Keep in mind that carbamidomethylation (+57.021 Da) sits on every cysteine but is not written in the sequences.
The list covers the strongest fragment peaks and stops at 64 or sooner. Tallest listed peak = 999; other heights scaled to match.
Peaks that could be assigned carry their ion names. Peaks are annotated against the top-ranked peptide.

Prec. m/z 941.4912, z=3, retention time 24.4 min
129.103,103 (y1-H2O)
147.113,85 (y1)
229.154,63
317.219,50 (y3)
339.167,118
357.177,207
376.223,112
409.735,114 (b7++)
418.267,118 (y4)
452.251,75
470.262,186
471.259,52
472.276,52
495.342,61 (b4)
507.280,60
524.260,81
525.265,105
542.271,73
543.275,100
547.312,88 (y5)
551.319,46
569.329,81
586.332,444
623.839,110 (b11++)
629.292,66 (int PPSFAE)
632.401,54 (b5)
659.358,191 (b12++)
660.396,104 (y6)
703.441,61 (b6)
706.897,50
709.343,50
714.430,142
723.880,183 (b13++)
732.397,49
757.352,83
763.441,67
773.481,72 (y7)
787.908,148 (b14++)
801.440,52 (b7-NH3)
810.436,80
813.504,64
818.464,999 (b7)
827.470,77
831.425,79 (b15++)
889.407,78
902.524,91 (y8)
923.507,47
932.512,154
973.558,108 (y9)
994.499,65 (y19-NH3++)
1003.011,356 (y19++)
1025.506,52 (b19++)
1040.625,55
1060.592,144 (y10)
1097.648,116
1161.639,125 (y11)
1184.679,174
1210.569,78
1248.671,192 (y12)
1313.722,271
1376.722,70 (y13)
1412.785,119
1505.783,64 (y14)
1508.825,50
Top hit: RKPIHADPPSFAEQSTSAEILETGIK (99%)
PTMs: none
Theoretical neutral mass: 2821.4610 Da
Precursor error: -3.3 ppm
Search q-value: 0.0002
Source protein: ATP synthase subunit beta, mitochondrial (ATP2, P00830)
Protein positions: 147-172
Peptide ends: one end was not made by the enzyme

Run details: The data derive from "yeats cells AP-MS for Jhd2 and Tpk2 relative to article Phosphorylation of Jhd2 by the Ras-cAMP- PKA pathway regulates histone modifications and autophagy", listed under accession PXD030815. Derived from Saccharomyces cerevisiae. Digestion protease: trypsin. Measured on Q Exactive HF (HCD).